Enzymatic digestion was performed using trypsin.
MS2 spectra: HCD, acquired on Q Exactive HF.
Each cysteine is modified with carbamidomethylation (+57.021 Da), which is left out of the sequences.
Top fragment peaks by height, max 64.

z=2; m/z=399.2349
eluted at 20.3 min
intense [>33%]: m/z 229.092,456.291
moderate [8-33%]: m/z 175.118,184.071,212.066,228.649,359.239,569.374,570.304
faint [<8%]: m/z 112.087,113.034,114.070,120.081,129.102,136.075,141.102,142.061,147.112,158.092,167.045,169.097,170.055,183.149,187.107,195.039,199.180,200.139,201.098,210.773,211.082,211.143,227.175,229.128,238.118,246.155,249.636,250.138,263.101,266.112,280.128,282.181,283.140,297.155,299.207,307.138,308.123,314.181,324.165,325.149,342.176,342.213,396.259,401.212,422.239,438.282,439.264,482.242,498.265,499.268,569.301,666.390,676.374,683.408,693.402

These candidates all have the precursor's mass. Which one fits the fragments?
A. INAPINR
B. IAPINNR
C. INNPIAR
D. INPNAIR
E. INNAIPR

C. Ion types: b and y; matched: 1 for A, 2 for B, 6 for C, 2 for D and 4 for E.

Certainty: strong
Annotation: immonium R-17 112.087, y1-17 158.092, y1 175.118, int. PI-28 183.149, a2 200.139, int. NN-28 201.098, int. PI 211.143, y4^2+ 228.649, int. NN 229.092, y2-17 229.128, y2 246.155, int. PIA 282.181, a3 314.181, b3-18 324.165, b3-17 325.149, b3 342.176, y3-17 342.213, y3 359.239, y4-18 438.282, y4-17 439.264, y4 456.291